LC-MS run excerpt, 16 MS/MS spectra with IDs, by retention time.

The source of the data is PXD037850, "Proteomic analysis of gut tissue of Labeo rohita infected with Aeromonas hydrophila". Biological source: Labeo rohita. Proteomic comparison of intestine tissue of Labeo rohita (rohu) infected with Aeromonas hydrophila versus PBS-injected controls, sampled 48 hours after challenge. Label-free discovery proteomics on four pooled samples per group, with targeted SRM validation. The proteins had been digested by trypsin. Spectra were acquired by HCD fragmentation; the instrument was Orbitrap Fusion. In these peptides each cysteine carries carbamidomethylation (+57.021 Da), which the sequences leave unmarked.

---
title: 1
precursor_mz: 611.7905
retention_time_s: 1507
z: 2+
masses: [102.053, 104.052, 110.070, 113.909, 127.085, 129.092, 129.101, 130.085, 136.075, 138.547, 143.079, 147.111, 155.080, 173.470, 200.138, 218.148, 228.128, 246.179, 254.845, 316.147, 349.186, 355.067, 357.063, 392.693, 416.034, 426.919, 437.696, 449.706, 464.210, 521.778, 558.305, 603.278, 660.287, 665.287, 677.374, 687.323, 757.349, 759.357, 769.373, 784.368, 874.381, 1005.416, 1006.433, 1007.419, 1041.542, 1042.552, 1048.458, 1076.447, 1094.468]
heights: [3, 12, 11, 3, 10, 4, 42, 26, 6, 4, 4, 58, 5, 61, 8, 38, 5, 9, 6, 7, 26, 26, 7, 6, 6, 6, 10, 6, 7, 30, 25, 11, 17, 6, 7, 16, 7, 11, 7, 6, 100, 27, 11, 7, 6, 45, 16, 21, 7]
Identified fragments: 147.11 y1+ +K | 218.15 y2+ +A | 349.19 y3+ +M | 464.21 y4+ +D | 660.29 b6+ | 759.36 b7+ +V | 874.38 b8+ +D | 437.70 b8++ | 1005.42 b9+ +M | 1076.45 b10+ +A | 129.10 y1-H2O+ | 130.09 y1-NH3+ | 200.14 y2-H2O+ | 1048.46 y10-H2O+ | 603.28 precursor-NH3++ | 316.15 int TVD | 102.05 immonium E | 104.05 immonium M
Hits:
- RDESATVDMAK, 99%
Modified residues: none

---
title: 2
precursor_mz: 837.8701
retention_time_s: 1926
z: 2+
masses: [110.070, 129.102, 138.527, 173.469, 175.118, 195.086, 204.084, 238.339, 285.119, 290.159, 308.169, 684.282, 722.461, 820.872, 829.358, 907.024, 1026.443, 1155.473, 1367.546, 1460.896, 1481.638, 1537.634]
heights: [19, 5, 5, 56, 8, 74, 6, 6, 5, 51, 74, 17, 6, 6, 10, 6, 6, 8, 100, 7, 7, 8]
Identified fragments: 175.12 y1+ +R | 1026.44 y8+ | 1155.47 y9+ +E | 1367.55 y11+ +PD | 684.28 y11++ | 1537.63 y13+ +GI | 195.09 b2+ +HG | 308.17 b3+ +I | 290.16 b3-H2O+ | 829.36 precursor-NH3++ | 110.07 immonium H
Hits:
- HGIPDETCNNYQAR, 90%
Modified residues: only the fixed ones

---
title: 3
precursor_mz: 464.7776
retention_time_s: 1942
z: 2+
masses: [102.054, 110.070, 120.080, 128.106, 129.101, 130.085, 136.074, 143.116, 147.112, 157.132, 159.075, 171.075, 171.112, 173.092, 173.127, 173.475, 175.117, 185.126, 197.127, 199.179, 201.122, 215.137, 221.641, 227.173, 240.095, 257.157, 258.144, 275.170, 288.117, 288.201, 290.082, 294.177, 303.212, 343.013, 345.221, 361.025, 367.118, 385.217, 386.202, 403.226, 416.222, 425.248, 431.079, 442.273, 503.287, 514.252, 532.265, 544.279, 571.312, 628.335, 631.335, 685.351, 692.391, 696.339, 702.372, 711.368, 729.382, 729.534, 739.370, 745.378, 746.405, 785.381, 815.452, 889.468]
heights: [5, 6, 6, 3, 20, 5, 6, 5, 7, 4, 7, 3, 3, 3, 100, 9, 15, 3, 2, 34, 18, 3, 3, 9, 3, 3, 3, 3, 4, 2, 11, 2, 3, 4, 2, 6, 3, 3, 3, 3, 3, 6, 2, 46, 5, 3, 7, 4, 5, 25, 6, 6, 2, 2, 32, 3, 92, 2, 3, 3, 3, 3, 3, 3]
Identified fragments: 147.11 y1+ +K | 275.17 y2+ +Q | 403.23 y3+ +Q | 532.27 y4+ +E | 631.34 y5+ +V | 702.37 y6+ +A | 815.45 y7+ +I | 227.17 b2+ +LI | 129.10 y1-H2O+ | 130.09 y1-NH3+ | 257.16 y2-H2O+ | 258.14 y2-NH3+ | 385.22 y3-H2O+ | 386.20 y3-NH3+ | 514.25 y4-H2O+ | 685.35 y6-NH3+ | 199.18 a2+ | 102.05 immonium E
Hits:
- LIAVEQQK, 99%
Modified residues: none

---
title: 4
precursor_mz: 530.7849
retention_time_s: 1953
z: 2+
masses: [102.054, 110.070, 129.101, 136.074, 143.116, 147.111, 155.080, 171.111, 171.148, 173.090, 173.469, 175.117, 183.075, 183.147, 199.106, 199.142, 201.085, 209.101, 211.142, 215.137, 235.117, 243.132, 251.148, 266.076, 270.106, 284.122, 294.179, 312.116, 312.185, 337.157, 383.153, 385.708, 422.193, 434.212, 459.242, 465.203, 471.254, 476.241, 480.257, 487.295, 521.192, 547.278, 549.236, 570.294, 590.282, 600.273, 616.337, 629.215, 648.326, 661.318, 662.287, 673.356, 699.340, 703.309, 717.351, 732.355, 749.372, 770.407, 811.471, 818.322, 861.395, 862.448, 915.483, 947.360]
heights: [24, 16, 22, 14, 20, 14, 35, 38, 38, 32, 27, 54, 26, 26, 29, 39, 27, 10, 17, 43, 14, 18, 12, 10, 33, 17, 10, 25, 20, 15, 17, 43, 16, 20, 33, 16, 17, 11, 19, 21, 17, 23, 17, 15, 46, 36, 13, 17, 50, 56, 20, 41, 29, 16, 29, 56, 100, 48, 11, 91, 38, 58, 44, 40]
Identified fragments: 175.12 y1+ +R | 476.24 y4+ +TAE | 547.28 y5+ +A | 648.33 y6+ +T | 749.37 y7+ +T | 862.45 y8+ +L | 480.26 y9++ +P | 199.11 b2+ +TP | 312.19 b3+ +L | 471.25 y9-H2O++ | 294.18 b3-H2O+ | 171.11 a2+ | 102.05 immonium E
Hits:
- TPLTTATAER, 99%
Modified residues: none
Likely also present: DPHAQPGDPGEQAIR, 3+, precursor 529.92. Ions: 487.30 y4+ | 549.24 b5+ | 616.34 y5+ | 673.36 y6+ | 703.31 b7+ | 770.41 y7+

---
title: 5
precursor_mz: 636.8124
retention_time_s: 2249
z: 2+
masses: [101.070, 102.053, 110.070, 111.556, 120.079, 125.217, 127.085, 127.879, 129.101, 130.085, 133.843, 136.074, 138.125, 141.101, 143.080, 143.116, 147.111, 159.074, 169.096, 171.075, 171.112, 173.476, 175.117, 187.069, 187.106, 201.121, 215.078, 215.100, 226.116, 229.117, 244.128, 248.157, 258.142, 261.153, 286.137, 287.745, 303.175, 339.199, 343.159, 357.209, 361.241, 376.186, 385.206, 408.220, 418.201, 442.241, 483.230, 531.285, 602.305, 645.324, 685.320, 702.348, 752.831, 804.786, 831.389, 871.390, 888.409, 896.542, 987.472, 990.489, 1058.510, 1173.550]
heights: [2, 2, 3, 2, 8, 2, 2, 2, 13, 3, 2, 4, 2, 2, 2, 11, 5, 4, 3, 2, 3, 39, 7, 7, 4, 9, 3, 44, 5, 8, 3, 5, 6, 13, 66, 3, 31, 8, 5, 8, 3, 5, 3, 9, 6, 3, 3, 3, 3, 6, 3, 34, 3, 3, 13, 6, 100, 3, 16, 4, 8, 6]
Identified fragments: 175.12 y1+ +R | 303.18 y2+ +Q | 418.20 y3+ +D | 531.29 y4+ +I | 645.32 y5+ +N | 702.35 y6+ +G | 831.39 y7+ +E | 888.41 y8+ +G | 987.47 y9+ +V | 1058.51 y10+ +A | 1173.55 y11+ +D | 215.10 b2+ +VD | 286.14 b3+ +A | 385.21 b4+ +V | 685.32 y6-NH3+ | 343.16 y6-NH3++ | 871.39 y8-NH3+ | 187.11 a2+ | 258.14 a3+ | 357.21 a4+ | 143.12 int AV-CO | 159.07 int DA-CO | 171.11 int AV | 187.07 int DA | 201.12 int ID-CO | 229.12 int ID | 101.07 immonium Q | 102.05 immonium E
Hits:
- VDAVGEGNIDQR, 99%
Modified residues: none

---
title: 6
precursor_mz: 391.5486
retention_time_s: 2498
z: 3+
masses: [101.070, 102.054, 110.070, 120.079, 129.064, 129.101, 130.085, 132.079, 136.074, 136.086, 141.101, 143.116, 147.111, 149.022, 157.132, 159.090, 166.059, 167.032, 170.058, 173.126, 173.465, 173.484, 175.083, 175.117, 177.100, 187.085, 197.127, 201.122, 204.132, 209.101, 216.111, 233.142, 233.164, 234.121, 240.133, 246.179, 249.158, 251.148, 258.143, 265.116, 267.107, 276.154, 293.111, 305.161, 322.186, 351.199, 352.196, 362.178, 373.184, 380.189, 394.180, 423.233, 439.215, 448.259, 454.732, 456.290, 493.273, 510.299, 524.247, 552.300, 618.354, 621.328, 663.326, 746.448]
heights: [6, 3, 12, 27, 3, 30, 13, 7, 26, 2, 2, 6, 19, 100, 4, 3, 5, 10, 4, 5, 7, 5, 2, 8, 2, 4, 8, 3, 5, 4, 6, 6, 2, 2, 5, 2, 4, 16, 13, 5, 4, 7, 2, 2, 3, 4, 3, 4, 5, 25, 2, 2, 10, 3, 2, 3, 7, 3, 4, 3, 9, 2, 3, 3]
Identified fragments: 147.11 y1+ +K | 276.15 y2+ +E | 439.22 y3+ +Y | 552.30 y4+ +L | 251.15 b2+ +IH | 380.19 b3+ +E | 493.27 b4+ +L | 621.33 b5+ +Q | 129.10 y1-H2O+ | 130.09 y1-NH3+ | 258.14 y2-H2O+ | 663.33 y5-NH3+ | 362.18 b3-H2O+ | 352.20 a3+ | 101.07 immonium Q | 102.05 immonium E | 110.07 immonium H | 136.07 immonium Y
Hits:
- IHELQLYEK, 99%
Modified residues: none

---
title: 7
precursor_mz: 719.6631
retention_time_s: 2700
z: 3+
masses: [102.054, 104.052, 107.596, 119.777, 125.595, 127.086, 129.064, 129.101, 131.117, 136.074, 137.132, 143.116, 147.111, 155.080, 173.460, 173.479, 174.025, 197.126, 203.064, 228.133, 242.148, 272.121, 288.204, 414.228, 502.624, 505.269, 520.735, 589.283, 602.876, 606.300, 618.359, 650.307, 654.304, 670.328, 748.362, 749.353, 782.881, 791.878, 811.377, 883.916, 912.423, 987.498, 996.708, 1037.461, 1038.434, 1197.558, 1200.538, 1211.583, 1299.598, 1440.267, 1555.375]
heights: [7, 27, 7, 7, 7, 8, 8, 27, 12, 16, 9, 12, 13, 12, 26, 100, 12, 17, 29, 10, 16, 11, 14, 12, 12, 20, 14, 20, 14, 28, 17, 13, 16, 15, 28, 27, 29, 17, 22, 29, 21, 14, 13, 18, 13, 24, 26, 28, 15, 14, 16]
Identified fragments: 147.11 y1+ +K | 1037.46 y10+ | 1200.54 y11+ +Y | 1299.60 y12+ +V | 650.31 y12++ | 748.36 y14++ +PV | 791.88 y15++ +S | 883.92 y17++ +PS | 912.42 y18++ +G | 203.06 b2+ +SD | 129.10 y1-H2O+ | 782.88 y15-H2O++ | 272.12 int PSS | 104.05 immonium M | 136.07 immonium Y
Hits:
- SDMGPSSPVVYDTGDKDSTAK, 90%
Modified residues: none

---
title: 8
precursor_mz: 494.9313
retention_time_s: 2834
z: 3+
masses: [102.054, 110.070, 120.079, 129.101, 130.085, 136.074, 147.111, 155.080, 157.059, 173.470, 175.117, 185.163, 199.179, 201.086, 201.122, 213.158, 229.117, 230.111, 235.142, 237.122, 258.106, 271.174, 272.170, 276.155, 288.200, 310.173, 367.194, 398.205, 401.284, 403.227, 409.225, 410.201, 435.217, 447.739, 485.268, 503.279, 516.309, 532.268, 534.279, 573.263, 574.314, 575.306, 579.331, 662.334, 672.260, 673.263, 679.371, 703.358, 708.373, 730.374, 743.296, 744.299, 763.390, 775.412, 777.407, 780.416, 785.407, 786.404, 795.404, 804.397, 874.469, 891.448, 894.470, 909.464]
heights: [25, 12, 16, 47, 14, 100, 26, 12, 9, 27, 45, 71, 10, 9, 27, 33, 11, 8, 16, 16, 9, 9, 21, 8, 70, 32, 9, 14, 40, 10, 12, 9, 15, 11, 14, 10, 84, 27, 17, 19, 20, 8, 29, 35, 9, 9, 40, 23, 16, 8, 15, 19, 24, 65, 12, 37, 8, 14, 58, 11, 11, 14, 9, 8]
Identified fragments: 175.12 y1+ +R | 288.20 y2+ +L | 401.28 y3+ +I | 516.31 y4+ +D | 679.37 y5+ +Y | 780.42 y6+ +T | 909.46 y7+ +E | 503.28 b5+ | 574.31 b6+ +A | 703.36 b7+ +E | 804.40 b8+ +T | 271.17 y2-NH3+ | 763.39 y6-NH3+ | 891.45 y7-H2O+ | 532.27 y9-H2O++ | 485.27 b5-H2O+ | 102.05 immonium E | 136.07 immonium Y
Hits:
- KVSSTAETYDILR, 99%
Modified residues: none

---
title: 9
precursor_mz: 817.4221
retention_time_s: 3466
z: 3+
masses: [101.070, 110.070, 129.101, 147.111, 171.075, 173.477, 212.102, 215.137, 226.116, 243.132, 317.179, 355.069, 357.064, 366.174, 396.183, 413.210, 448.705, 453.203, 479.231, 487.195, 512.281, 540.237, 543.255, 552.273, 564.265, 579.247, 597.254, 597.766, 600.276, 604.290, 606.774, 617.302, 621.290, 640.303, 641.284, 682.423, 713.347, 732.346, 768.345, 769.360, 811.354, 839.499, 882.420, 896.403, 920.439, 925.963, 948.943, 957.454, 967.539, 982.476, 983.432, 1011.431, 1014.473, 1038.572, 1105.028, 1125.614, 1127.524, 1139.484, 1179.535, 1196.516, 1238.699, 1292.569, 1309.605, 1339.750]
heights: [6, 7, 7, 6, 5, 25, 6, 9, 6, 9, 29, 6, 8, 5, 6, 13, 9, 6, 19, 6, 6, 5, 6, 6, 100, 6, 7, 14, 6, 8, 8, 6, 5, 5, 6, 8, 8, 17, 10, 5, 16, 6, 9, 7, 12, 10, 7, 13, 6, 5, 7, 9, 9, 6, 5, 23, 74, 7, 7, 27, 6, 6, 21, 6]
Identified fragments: 147.11 y1+ +K | 413.21 y3+ +HE | 512.28 y4+ +V | 839.50 y7+ +TII | 967.54 y8+ +Q | 1125.61 y10+ +SA | 1238.70 y11+ +I | 1339.75 y12+ +T | 366.17 b3+ +HDL | 453.20 b4+ +S | 552.27 b5+ +V | 768.35 b7+ +SE | 896.40 b9+ +AG | 448.71 b9++ | 983.43 b10+ +S | 606.77 b12++ +QT | 129.10 y1-H2O+ | 396.18 y3-NH3+ | 621.29 b6-H2O+ | 597.77 b12-H2O++ | 101.07 immonium Q | 110.07 immonium H
Hits:
- HDLSVSEAGSQTISAQTIIVHEK, 99%
Modified residues: none

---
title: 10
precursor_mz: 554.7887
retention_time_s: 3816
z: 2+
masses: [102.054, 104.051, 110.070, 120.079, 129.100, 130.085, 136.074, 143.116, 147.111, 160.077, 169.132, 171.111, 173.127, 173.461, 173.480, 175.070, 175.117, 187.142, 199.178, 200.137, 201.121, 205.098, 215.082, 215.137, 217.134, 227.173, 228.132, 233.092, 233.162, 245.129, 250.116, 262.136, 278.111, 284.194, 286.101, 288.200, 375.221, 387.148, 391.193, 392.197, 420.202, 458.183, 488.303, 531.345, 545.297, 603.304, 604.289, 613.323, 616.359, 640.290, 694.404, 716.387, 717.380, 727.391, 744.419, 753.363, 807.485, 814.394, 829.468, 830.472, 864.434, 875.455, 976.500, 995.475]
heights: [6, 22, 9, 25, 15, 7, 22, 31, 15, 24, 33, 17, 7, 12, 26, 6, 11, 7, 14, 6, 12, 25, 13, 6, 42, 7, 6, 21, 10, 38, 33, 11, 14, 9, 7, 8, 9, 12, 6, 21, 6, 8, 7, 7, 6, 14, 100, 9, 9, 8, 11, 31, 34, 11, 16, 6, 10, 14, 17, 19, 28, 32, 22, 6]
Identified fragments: 147.11 y1+ +K | 420.20 y4+ +SDA | 604.29 y6+ +PS | 717.38 y7+ +I | 864.43 y8+ +F | 995.48 y9+ +M | 245.13 b2+ +LM | 392.20 b3+ +F | 129.10 y1-H2O+ | 130.09 y1-NH3+ | 200.14 y2-H2O+ | 201.12 y2-NH3+ | 217.13 a2+ | 387.15 int PSSD | 458.18 int PSSDA | 104.05 immonium M | 120.08 immonium F
Hits:
- LMFIPSSDAK, 99%
Modified residues: none
Likely also present: MTMQQLLDK, 2+, precursor 554.28. Ions: 233.09 b2+ | 262.14 y2+ | 375.22 y3+ | 488.30 y4+ | 616.36 y5+ | 744.42 y6+ | 875.46 y7+ | 976.50 y8+

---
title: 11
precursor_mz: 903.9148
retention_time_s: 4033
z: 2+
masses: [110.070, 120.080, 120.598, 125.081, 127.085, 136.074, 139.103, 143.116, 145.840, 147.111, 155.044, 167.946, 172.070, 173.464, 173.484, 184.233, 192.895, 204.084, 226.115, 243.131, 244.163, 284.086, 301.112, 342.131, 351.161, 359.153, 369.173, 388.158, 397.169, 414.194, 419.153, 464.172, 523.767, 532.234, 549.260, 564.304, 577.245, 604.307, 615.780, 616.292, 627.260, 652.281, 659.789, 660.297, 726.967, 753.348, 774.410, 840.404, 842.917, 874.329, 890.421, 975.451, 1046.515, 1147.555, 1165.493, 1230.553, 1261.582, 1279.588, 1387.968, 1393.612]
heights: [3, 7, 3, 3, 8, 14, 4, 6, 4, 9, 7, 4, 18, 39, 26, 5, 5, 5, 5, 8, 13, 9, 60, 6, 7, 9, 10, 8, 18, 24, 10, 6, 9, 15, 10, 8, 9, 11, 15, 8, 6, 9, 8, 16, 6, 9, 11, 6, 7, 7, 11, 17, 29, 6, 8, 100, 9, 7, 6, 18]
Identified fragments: 147.11 y1+ +K | 244.16 y2+ +P | 604.31 y5+ +CSL | 774.41 y7+ +AV | 1230.55 y11+ | 615.78 y11++ | 1393.61 y12+ +Y | 172.07 b2+ +GN | 301.11 b3+ +E | 414.19 b4+ +L | 155.04 b2-NH3+ | 284.09 b3-NH3+ | 397.17 b4-NH3+ | 243.13 int EL | 627.26 int PDEDAV | 136.07 immonium Y
Hits:
- GNELYPDEDAVCSLPK, 99%
Modified residues: only the fixed ones

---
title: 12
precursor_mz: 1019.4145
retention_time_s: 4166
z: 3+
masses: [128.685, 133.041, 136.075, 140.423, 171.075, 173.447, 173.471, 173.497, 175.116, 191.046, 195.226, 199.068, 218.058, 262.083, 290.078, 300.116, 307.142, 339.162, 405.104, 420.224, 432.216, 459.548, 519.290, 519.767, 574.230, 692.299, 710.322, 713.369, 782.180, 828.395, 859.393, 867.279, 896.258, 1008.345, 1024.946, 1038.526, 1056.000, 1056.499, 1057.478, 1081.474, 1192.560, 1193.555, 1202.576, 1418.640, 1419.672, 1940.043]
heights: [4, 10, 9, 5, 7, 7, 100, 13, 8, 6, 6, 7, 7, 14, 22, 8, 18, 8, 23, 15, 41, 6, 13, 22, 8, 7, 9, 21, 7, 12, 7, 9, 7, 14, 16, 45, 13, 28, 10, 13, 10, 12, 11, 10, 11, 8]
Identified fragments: 307.14 y2+ +CK | 420.22 y3+ +L | 519.29 y4+ +V | 713.37 y6+ +GH | 828.40 y7+ +D | 1038.53 y9+ +PL | 519.77 y9++ | 1418.64 y12+ +GCY | 1024.95 y18++ | 1081.47 y19++ +L | 290.08 b2+ +CE | 405.10 b3+ +D | 782.18 b6+ +CGC | 1008.35 b8+ +LL | 133.04 a1+ | 262.08 a2+ | 218.06 int CG | 136.08 immonium Y
Hits:
- CEDCGCLLSEGDNQGCYPLDGHVLCK, 90%
Modified residues: only the fixed ones

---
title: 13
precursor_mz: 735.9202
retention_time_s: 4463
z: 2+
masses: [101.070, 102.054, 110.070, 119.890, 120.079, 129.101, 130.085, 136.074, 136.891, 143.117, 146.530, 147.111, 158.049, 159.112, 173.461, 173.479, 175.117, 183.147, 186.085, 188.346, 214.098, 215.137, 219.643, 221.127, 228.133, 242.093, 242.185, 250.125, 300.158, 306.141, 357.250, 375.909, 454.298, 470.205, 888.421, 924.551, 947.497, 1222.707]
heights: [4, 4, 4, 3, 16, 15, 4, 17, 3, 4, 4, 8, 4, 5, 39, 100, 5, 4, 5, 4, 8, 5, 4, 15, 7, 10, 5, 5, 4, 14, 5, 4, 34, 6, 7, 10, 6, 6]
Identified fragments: 147.11 y1+ +K | 357.25 y3+ +PL | 454.30 y4+ +P | 924.55 y9+ | 1222.71 y12+ +GLQ | 306.14 b3+ +TFG | 129.10 y1-H2O+ | 130.09 y1-NH3+ | 242.19 y2-H2O+ | 221.13 a2+ | 101.07 immonium Q | 120.08 immonium F
Hits:
- TFGLQATNALPPLK, 90%
Modified residues: none

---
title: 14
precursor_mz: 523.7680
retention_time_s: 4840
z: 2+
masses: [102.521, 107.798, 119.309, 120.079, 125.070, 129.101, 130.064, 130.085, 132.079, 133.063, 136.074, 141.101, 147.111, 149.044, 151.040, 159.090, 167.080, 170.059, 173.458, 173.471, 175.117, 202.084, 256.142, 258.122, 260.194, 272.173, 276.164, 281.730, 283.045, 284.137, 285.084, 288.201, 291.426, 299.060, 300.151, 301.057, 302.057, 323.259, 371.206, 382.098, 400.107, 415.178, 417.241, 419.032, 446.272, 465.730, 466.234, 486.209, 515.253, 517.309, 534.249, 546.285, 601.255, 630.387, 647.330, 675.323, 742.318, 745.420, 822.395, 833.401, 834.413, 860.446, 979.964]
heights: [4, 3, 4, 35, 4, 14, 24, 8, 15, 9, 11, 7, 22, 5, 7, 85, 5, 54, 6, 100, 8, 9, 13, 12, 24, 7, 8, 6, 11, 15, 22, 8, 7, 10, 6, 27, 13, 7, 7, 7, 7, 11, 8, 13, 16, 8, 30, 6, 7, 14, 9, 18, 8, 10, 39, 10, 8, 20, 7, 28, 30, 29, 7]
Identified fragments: 147.11 y1+ +K | 260.19 y2+ +L | 446.27 y3+ +W | 517.31 y4+ +A | 630.39 y5+ +I | 745.42 y6+ +D | 860.45 y7+ +D | 601.26 b5+ | 129.10 y1-H2O+ | 130.09 y1-NH3+ | 515.25 precursor-NH3++ | 300.15 int DIA | 371.21 int IAW | 415.18 int DDIA | 159.09 immonium W
Hits:
- WDDIAWLK, 99%
Modified residues: none

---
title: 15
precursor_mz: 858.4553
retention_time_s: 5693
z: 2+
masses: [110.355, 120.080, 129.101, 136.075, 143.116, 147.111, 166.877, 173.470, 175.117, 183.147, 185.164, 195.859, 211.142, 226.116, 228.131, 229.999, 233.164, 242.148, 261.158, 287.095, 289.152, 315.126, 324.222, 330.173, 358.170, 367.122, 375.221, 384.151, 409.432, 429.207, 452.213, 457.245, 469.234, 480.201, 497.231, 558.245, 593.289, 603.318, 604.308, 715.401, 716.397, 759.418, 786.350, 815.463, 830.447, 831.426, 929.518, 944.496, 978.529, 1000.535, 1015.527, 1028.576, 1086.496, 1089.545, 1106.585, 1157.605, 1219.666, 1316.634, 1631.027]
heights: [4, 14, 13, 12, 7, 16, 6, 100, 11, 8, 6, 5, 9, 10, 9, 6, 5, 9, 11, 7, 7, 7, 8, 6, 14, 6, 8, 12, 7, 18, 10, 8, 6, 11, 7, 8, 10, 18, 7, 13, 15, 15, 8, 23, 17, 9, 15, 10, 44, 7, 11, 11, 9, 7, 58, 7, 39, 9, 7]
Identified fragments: 175.12 y1+ +R | 603.32 y5+ | 716.40 y6+ +I | 815.46 y7+ +V | 978.53 y8+ +Y | 1106.59 y9+ +Q | 1219.67 y10+ +L | 715.40 y12++ +PL | 287.10 b3+ +GDN | 384.15 b4+ +P | 497.23 b5+ +L | 1089.55 y9-NH3+ | 367.12 b4-NH3+ | 480.20 b5-NH3+ | 593.29 b6-NH3+ | 469.23 a5+ | 429.21 int INNS | 136.08 immonium Y
Hits:
- GDNPLLQYVINNSLR, 99%
Modified residues: none

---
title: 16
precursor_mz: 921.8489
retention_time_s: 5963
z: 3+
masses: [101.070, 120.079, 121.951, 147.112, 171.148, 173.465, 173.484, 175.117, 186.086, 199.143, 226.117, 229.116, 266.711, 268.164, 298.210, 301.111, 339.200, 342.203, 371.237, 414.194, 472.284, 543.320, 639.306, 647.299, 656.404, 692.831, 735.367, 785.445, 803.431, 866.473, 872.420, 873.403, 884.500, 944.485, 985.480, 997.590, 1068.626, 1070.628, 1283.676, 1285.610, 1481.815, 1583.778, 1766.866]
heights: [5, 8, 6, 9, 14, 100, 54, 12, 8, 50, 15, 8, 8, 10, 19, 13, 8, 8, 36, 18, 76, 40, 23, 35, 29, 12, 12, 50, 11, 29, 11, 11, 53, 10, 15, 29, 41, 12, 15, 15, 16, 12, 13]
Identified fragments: 175.12 y1+ +R | 371.24 y3+ +PV | 472.28 y4+ +T | 543.32 y5+ +A | 656.40 y6+ +L | 785.45 y7+ +E | 997.59 y9+ +LV | 1068.63 y10+ +A | 1481.82 y14+ | 199.14 b2+ +VV | 298.21 b3+ +V | 171.15 a2+ | 186.09 int GQ | 226.12 int PQ | 229.12 int DI | 268.16 int PLG | 301.11 int GQD | 339.20 int PQL | 414.19 int LGQD | 639.31 int PQLGQD | 647.30 int PLGYTD | 101.07 immonium Q
Hits:
- VVVPLGYTDPQLGQDIALVELATPVR, 90%
Modified residues: none